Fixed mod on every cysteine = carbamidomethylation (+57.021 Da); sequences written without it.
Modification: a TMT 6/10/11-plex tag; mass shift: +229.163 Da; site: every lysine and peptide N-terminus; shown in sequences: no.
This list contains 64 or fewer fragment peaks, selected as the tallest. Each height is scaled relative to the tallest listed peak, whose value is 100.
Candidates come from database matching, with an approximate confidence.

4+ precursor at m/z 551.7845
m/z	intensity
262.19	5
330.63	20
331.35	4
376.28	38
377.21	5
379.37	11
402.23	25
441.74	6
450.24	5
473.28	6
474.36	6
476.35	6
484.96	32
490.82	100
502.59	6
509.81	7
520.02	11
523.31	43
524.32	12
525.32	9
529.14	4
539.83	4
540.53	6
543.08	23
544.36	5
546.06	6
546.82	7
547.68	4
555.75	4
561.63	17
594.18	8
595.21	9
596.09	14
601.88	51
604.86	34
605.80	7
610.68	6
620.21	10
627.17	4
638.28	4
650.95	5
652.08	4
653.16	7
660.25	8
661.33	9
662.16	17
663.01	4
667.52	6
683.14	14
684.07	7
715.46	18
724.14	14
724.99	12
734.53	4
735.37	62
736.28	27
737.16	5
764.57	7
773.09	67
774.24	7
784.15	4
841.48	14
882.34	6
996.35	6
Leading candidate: GDAFDFNVALQDHFK, carrying a sodium ion in place of a proton (+21.982 Da) at an undetermined site
Reliability: fairly high
Identified fragments: 376.28 (y1); 523.31 (y2); 262.19 (y2^2); 330.63 (y3^2); 520.02 (y6^2); 604.86 (y8^2); 662.16 (y9^2); 490.82 (y10^3); 601.88 (y13^3); 402.23 (b2); 473.28 (b3); 620.21 (b4); 882.34 (b6); 773.09 (b12^2); 841.48 (b13^2); 735.37 (b5 or y10^2); 377.21 (y1 isotope); 524.32 (y2 isotope)

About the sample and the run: The study covers Homo sapiens and Mus musculus. Recorded for this sample: material: sorted blood reticulocytes; method: TMT multiplexed, SPS-MS3 with FAIMS; fraction: BPRP fraction 07. Protein digestion was performed with trypsin. Fragmentation was carried out by CID. Fragment tolerance: 0.5 m/z.